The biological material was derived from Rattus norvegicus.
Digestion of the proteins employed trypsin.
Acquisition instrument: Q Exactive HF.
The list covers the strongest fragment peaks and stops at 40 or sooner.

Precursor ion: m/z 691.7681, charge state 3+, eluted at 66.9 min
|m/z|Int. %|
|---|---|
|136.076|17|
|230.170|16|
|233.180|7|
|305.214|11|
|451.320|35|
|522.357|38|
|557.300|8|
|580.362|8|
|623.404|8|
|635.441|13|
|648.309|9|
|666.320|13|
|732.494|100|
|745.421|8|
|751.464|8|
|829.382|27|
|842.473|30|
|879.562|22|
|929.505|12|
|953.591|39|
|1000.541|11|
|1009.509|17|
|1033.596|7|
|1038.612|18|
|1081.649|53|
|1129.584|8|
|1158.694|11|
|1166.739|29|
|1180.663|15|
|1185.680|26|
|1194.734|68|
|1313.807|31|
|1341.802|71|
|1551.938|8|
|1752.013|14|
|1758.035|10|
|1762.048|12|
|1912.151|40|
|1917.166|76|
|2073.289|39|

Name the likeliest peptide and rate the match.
{"[TMTpro]-TK[TMTpro]DQLFPLAK[TMTpro]": "99%"}

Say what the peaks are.
732.494 -> y4+, 1341.802 -> b6+, 1194.734 -> b5+, 1081.649 -> b4+, 2073.289 -> precursor+, 953.591 -> b3+, 522.357 -> y2+, 451.320 -> y1+, 1313.807 -> a6+, 1166.739 -> a5+, 879.562 -> y5+, 635.441 -> y3+, 305.214 -> whole tag, 1551.938 -> b8+

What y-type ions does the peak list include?
y1, y2, y3, y4 and y5.

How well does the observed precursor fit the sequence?
The error is +0.4 ppm, given a calculated m/z of 691.7678.

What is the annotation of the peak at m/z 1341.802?
m/z 1341.802 corresponds to b6+, i.e. the first 6 residues (TKDQLF), charge 1+.

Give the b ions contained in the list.
b3, b4, b5, b6 and b8.